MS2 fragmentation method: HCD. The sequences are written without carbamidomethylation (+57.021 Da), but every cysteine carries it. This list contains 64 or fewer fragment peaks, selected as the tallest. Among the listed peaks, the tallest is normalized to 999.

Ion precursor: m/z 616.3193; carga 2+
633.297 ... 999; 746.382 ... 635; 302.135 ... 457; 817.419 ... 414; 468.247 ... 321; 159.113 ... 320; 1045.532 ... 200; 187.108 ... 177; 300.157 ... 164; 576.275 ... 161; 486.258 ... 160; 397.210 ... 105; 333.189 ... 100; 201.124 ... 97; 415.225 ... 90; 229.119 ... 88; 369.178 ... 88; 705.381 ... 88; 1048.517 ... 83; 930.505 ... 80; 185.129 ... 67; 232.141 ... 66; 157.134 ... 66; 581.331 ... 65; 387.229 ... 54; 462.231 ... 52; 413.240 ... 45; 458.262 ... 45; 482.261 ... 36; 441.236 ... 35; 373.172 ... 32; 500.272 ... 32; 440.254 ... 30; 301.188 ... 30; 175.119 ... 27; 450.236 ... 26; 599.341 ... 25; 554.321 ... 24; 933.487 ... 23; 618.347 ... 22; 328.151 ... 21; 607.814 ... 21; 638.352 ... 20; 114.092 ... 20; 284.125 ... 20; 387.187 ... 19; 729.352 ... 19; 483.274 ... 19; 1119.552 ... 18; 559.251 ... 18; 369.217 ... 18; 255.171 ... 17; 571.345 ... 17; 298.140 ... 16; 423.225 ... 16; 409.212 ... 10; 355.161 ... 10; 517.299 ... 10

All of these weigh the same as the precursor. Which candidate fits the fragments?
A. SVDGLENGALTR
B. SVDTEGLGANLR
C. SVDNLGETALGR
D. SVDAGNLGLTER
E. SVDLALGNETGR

Answer: E
b and y ions matched: 6 for A, 6 for B, 7 for C, 6 for D and 15 for E.

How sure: secure
Matched peaks:
* 175.119 = y1
* 232.141 = y2
* 333.189 = y3
* 462.231 = y4
* 576.275 = y5
* 633.297 = y6
* 746.382 = y7
* 817.419 = y8
* 409.212 = y8²⁺
* 930.505 = y9
* 1045.532 = y10
* 187.108 = b2
* 302.135 = b3
* 486.258 = b5
* 599.341 = b6
* 559.251 = y5-NH3
* 729.352 = y7-NH3
* 284.125 = b3-H2O
* 397.210 = b4-H2O
* 468.247 = b5-H2O
* 581.331 = b6-H2O
* 638.352 = b7-H2O
* 159.113 = a2
* 458.262 = a5
* 571.345 = a6
* 157.134 = int(LA-CO)
* 185.129 = int(LA)
* 201.124 = int(DL-CO)
* 229.119 = int(DL)
* 300.157 = int(DLA)
* 413.240 = int(DLAL)